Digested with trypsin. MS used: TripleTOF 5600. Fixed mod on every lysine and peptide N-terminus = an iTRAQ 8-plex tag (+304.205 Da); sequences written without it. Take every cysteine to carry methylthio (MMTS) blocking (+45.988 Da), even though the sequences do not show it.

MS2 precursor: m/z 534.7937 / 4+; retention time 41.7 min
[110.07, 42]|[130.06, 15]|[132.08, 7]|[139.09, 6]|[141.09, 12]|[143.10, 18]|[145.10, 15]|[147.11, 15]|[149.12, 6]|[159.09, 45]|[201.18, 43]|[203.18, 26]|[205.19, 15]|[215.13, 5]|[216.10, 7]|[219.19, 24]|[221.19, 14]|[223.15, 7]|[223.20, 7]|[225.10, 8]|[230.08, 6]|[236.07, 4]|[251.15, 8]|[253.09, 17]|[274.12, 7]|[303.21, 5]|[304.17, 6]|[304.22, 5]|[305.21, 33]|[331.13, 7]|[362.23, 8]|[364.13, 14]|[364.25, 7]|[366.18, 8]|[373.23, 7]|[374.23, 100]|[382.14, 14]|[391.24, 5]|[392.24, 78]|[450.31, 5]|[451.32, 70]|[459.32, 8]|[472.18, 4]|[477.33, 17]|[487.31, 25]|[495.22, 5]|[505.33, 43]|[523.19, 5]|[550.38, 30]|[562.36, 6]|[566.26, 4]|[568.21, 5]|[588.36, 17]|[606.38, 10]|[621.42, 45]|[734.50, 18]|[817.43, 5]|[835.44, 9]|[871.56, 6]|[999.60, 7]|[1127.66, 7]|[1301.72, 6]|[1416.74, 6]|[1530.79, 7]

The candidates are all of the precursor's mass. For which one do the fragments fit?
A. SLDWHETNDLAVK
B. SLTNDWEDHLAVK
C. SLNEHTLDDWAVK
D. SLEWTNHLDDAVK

Candidate B.

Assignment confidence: very high
What each peak is:
y(1)	451.32
y(2)	550.38
y(3)	621.42
y(4)	734.50
y(5)	871.56
y(8)	1301.72
y(9)	1416.74
y(10)	1530.79
b(1)	392.24
b(2)	505.33
b(3)	606.38
b(5)	835.44
b(2)-H2O	487.31
b(3)-H2O	588.36
b(5)-H2O	817.43
a(1)	364.25
a(2)	477.33
internal HL-CO	223.15
internal DH-CO	225.10
internal ND	230.08
internal HL	251.15
internal DH	253.09
internal EDH	382.14
internal EDHL	495.22
internal WEDH	568.21
Imm-H	110.07
Imm-W	159.09
tag ion	305.21